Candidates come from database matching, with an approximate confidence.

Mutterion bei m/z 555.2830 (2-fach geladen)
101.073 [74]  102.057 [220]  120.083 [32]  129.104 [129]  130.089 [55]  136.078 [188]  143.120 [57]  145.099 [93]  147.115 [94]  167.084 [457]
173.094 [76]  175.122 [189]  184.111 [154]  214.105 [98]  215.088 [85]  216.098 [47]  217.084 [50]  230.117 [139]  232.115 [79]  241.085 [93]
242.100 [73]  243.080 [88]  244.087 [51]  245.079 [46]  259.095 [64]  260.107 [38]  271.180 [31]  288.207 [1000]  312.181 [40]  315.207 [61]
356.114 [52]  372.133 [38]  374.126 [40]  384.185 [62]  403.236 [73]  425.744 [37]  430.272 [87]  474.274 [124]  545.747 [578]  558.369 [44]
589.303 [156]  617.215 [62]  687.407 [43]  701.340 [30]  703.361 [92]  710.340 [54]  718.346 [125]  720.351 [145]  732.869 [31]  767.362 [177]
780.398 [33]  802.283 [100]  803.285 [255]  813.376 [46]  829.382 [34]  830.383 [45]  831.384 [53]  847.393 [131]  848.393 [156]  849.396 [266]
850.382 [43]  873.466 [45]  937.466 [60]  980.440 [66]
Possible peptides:
#1 TAGIGPM[+15.9949]YQR, high
Modified residues: oxidation on M7
Molecular formula: C47H76N14O15S
Monoisotopic mass: 1108.5335 Da
Error: +16.1 ppm
Explained intensity: 17%
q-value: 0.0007
From protein: Peptide ABC transporter substrate-binding protein (RAK27_15790, A0AAW9JWV7)
Protein positions: 521-530
Ion assignments:
  101.073 Imm-Q
  136.078 Imm-Y
  145.099 a2
  173.094 b2
  175.122 y1
  230.117 b3
  384.185 y6²⁺
  703.361 y6-CH4SO
  710.340 y5
  767.362 y6
  873.466 y8-CH4SO
  937.466 y8
Probable second peptide in the scan: QMEEDADIR, charge 2, m/z 553.75; its peaks: y2 288.207, y3 403.236, y4 474.274, y5 589.303, y6 718.346, y7 847.393

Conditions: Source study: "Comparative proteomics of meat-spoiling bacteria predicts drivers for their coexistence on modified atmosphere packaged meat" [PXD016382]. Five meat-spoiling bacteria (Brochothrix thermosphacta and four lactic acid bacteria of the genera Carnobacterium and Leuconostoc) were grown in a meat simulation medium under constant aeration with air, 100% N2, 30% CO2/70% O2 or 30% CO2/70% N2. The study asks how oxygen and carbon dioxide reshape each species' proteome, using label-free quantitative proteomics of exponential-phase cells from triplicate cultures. Sample conditions: material: bacterial cells; medium: meat simulation medium; time: exponential growth phase. Protein digestion was performed with trypsin. Fragmentation: HCD; instrument: Q Exactive HF-X.